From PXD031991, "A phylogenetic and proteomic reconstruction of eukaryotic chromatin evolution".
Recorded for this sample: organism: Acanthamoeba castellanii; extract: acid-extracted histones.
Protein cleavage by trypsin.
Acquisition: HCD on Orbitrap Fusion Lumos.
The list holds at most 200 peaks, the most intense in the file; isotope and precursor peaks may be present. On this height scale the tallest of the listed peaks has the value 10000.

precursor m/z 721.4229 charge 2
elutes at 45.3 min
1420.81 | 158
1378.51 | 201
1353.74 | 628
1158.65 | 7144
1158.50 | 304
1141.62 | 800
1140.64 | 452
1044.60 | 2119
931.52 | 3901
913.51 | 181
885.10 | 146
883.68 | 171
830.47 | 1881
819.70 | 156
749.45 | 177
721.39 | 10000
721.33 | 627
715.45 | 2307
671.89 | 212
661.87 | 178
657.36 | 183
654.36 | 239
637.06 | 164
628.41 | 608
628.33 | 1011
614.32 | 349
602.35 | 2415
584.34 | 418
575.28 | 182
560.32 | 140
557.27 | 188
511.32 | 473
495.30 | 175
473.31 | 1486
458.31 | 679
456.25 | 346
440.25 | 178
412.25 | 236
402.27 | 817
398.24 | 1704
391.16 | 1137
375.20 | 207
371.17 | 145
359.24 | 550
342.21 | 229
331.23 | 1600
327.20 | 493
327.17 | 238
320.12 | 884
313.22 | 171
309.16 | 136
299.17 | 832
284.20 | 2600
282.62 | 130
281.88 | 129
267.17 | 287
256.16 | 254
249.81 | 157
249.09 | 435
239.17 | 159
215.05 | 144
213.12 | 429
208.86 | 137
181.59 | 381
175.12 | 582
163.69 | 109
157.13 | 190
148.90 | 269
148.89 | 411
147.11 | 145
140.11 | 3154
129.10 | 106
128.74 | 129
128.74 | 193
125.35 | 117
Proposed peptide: VK(prop)NLTDSGIVK(prop)R
Chance of being right: 90%
Not ruled out: none
PTMs: propionylation on K2 and propionylation on K11 | Elemental formula: C63H112N18O20 | Calculated monoisotopic mass: 1440.8300 Da | Intensity explained: 46% | Bond coverage: 10 of 11 | Source protein: Putative transcriptional regulator, AsnC family (NVIE_016470, A0A060HH57) | Location: 54-65 | Observed mass: 1440.831 Da | Residues the ladder does not order: G8-I9
Assignments:
175.12: y_1
267.17: b_2-NH3
284.20: b_2
299.17: int K(prop)N
342.21: y_2-NH3
359.24: y_2
398.24: b_3
412.25: int K(prop)NL
458.31: y_3
511.32: b_4
628.41: y_5
671.89: y_11^2+
715.45: y_6
830.47: y_7
913.51: y_8-H2O
931.52: y_8
1044.60: y_9
1140.64: y_10-H2O
1141.62: y_10-NH3
1158.65: y_10